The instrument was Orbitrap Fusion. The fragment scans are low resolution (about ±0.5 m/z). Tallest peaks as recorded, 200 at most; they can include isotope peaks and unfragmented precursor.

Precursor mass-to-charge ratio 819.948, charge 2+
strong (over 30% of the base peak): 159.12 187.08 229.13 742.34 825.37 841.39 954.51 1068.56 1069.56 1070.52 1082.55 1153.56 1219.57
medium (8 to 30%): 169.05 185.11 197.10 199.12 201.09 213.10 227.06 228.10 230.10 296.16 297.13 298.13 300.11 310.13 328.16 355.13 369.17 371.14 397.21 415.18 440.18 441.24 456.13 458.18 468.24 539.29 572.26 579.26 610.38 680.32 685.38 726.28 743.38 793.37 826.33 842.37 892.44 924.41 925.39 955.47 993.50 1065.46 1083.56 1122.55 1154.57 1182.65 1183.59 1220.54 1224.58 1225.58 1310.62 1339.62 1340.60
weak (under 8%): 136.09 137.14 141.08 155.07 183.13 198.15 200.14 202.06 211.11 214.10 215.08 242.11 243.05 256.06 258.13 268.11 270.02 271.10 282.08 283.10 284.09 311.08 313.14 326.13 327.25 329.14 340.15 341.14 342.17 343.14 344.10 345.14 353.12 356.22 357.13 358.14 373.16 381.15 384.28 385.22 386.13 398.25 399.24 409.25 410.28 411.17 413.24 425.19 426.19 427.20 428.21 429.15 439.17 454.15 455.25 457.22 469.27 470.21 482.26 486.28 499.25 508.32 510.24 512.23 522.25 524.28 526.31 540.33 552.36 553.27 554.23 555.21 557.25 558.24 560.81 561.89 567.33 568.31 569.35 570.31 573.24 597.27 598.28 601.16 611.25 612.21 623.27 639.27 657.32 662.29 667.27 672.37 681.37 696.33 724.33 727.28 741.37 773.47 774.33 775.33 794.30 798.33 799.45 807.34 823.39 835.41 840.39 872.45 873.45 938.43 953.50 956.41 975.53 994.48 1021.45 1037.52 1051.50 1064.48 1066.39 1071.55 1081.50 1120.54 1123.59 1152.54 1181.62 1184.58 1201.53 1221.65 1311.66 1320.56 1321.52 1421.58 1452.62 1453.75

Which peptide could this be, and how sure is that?
* SVLDAAQIVGLNC[+57.0215]LR[+10.0083]: 99%

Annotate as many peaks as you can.
841.39 y(7)
742.34 y(6)
1082.55 y(9)
954.51 y(8)
1153.56 y(10)
159.12 a(2)
187.08 b(2)
185.11 y(1)
1083.56 y(9)+i
842.37 y(7)+i
1339.62 y(12)
1154.57 y(10)+i
300.11 b(3)
572.26 y(4)
743.38 y(6)+i
468.24 b(5)-H2O
1224.58 y(11)
685.38 y(5) or b(7)
955.47 y(8)+i
169.05 b(2)-H2O
298.13 y(2)
1340.60 y(12)+i
397.21 b(4)-H2O
440.18 y(3)-H2O
539.29 b(6)-H2O
415.18 b(4)
1225.58 y(11)+i
458.18 y(3)
486.28 b(5)
554.23 y(4)-H2O
557.25 b(6)
1181.62 b(12)
724.33 y(6)-H2O
282.08 b(3)-H2O
469.27 b(5)-H2O+i
798.33 b(8)
573.24 y(4)+i

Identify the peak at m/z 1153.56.
For m/z 1153.56, the assignment is y(10): the last 10 residues (AQIVGLNCLR), charge 1+.

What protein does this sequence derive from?
Heat shock protein 105 kDa (HSPH1, Q92598), residues 155 to 169.

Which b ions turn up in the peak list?
b2, b3, b4, b5, b6, b8 and b12.